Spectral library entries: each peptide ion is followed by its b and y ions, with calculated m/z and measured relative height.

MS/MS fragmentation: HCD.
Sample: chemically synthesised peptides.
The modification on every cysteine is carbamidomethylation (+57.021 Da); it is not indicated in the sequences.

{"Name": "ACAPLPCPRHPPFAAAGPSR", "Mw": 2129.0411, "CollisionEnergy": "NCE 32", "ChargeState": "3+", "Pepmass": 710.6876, "ms2": [[175.119,4,"y_1"],[232.075,26,"b_2"],[303.112,8,"b_3"],[437.233,5,"y_9 2+"],[485.759,27,"y_10 2+"],[487.262,4,"y_5"],[513.249,2,"b_5"],[558.299,4,"y_6"],[580.776,1,"b_10 2+"],[629.337,6,"y_7"],[680.865,10,"y_13 2+"],[760.881,2,"y_14 2+"],[776.405,4,"y_8"],[809.407,69,"y_15 2+"],[865.949,7,"y_16 2+"],[873.458,8,"y_9"],[914.475,100,"y_17 2+"],[949.994,40,"y_18 2+"],[970.510,8,"y_10"],[1107.569,2,"y_11"],[1160.545,9,"b_10"]]}

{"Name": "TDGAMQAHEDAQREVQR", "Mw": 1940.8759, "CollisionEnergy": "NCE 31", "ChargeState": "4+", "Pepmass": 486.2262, "ms2": [[175.119,7,"y_1"],[217.082,26,"b_2"],[274.103,5,"b_3"],[402.246,2,"y_3"],[423.209,8,"y_10 3+"],[443.746,32,"y_7 2+"],[446.888,5,"y_11 3+"],[489.575,7,"y_12 3+"],[501.260,18,"y_8 2+"],[531.289,2,"y_4"],[533.255,33,"y_13 3+"],[556.934,16,"y_14 3+"],[565.781,23,"y_9 2+"],[575.941,60,"y_15 3+"],[614.283,27,"y_16 3+"],[634.311,65,"y_10 2+"],[669.829,100,"y_11 2+"],[733.858,57,"y_12 2+"],[799.379,21,"y_13 2+"],[886.485,2,"y_7"]]}

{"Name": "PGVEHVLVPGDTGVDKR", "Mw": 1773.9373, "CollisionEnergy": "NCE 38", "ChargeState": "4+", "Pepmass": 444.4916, "ms2": [[155.081,33,"b_2"],[175.119,59,"y_1"],[254.150,11,"b_3"],[259.158,3,"y_4 2+"],[260.629,26,"b_5 2+"],[283.147,7,"y_8 3+"],[287.669,9,"y_5 2+"],[303.214,100,"y_2"],[310.164,23,"b_6 2+"],[338.193,19,"y_6 2+"],[366.706,16,"b_7 2+"],[383.193,21,"b_4"],[395.706,3,"y_7 2+"],[416.240,14,"b_8 2+"],[418.241,29,"y_3"],[419.238,4,"y_12 3+"],[424.217,10,"y_8 2+"],[472.743,45,"y_9 2+"],[517.309,6,"y_4"],[520.251,63,"b_5"],[574.331,33,"y_5"],[619.320,34,"b_6"],[675.378,23,"y_6"],[732.404,19,"b_7"],[790.405,14,"y_7"],[831.472,11,"b_8"],[847.427,24,"y_8"],[944.480,14,"y_9"]]}

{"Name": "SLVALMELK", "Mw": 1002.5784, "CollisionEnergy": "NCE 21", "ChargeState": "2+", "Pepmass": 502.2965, "ms2": [[147.113,2,"y_1"],[201.123,61,"b_2"],[260.197,3,"y_2"],[300.192,24,"b_3"],[317.186,1,"y_5 2+"],[371.229,9,"b_4"],[389.239,3,"y_3"],[402.238,22,"y_7 2+"],[458.780,2,"y_8 2+"],[484.313,4,"b_5"],[520.280,14,"y_4"],[615.353,1,"b_6"],[633.364,23,"y_5"],[704.401,71,"y_6"],[744.396,1,"b_7"],[803.470,100,"y_7"],[857.480,1,"b_8"],[916.554,1,"y_8"]]}

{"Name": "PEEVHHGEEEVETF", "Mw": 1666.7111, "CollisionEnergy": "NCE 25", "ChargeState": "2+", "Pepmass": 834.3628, "ms2": [[166.086,13,"y_1"],[227.103,5,"b_2"],[267.134,31,"y_2"],[356.145,6,"b_3"],[396.177,7,"y_3"],[455.214,4,"b_4"],[458.201,1,"b_8 2+"],[495.245,2,"y_4"],[522.723,3,"b_9 2+"],[587.244,40,"b_10 2+"],[592.273,7,"b_5"],[624.288,1,"y_5"],[636.778,41,"b_11 2+"],[701.299,100,"b_12 2+"],[721.315,1,"y_12 2+"],[729.331,10,"b_6"],[751.823,63,"b_13 2+"],[753.330,1,"y_6"],[785.836,1,"y_13 2+"],[786.353,1,"b_7"],[915.396,5,"b_8"],[939.394,1,"y_8"],[1044.438,5,"b_9"],[1076.453,5,"y_9"],[1173.481,12,"b_10"],[1213.512,2,"y_10"],[1272.549,18,"b_11"],[1312.580,1,"y_11"],[1401.592,14,"b_12"],[1441.623,1,"y_12"]]}

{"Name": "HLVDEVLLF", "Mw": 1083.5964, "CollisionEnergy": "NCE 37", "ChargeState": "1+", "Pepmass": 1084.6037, "ms2": [[166.086,1,"y_1"],[251.150,100,"b_2"],[279.170,1,"y_2"],[350.219,24,"b_3"],[465.246,30,"b_4"],[594.288,48,"b_5"],[693.357,22,"b_6"],[806.441,5,"b_7"]]}

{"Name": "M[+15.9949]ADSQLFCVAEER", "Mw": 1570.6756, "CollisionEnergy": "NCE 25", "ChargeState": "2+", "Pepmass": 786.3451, "ms2": [[175.119,7,"y_1"],[219.080,35,"b_2"],[304.162,17,"y_2"],[334.107,25,"b_3"],[421.139,15,"b_4"],[433.204,20,"y_3"],[504.241,46,"y_4"],[549.197,20,"b_5"],[576.279,1,"y_9 2+"],[603.310,19,"y_5"],[619.795,1,"y_10 2+"],[662.281,29,"b_6"],[677.309,1,"y_11 2+"],[712.827,1,"y_12 2+"],[763.340,67,"y_6"],[809.350,13,"b_7"],[910.409,100,"y_7"],[969.380,4,"b_8"],[1023.493,59,"y_8"],[1068.449,7,"b_9"],[1139.486,4,"b_10"],[1151.551,21,"y_9"],[1238.583,30,"y_10"],[1268.529,2,"b_11"],[1353.610,28,"y_11"],[1424.647,4,"y_12"]]}

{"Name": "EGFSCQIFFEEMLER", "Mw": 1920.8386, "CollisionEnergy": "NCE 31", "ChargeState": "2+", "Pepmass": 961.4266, "ms2": [[175.119,24,"y_1"],[187.071,5,"b_2"],[304.162,8,"y_2"],[417.246,4,"y_3"],[548.286,9,"y_4"],[677.329,7,"y_5"],[806.371,24,"y_6"],[953.440,44,"y_7"],[1100.508,100,"y_8"],[1213.592,54,"y_9"],[1341.651,23,"y_10"],[1501.681,8,"y_11"],[1588.713,7,"y_12"]]}

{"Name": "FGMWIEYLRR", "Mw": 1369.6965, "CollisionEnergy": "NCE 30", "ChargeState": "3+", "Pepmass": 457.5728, "ms2": [[175.119,10,"y_1"],[205.097,8,"b_2"],[304.187,3,"y_4 2+"],[368.709,4,"y_5 2+"],[425.251,15,"y_6 2+"],[518.290,38,"y_7 2+"],[583.811,31,"y_8 2+"],[607.367,2,"y_4"],[612.321,100,"y_9 2+"],[736.410,3,"y_5"],[849.494,2,"y_6"]]}

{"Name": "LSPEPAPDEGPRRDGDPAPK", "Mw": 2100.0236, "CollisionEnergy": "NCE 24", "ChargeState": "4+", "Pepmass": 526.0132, "ms2": [[147.113,1,"y_1"],[201.123,20,"b_2"],[244.166,5,"y_2"],[389.207,3,"y_11 3+"],[412.255,23,"y_4"],[427.219,2,"b_4"],[432.221,14,"y_12 3+"],[502.915,2,"y_14 3+"],[525.590,12,"b_15 3+"],[526.594,14,"y_15 3+"],[558.945,100,"y_16 3+"],[583.307,1,"y_11 2+"],[584.304,1,"y_6"],[596.283,5,"b_17 3+"],[601.959,4,"y_17 3+"],[634.310,53,"y_18 3+"],[647.829,3,"y_12 2+"],[663.320,6,"y_19 3+"],[753.868,3,"y_14 2+"],[789.387,1,"y_15 2+"],[837.913,23,"y_16 2+"],[902.435,1,"y_17 2+"]]}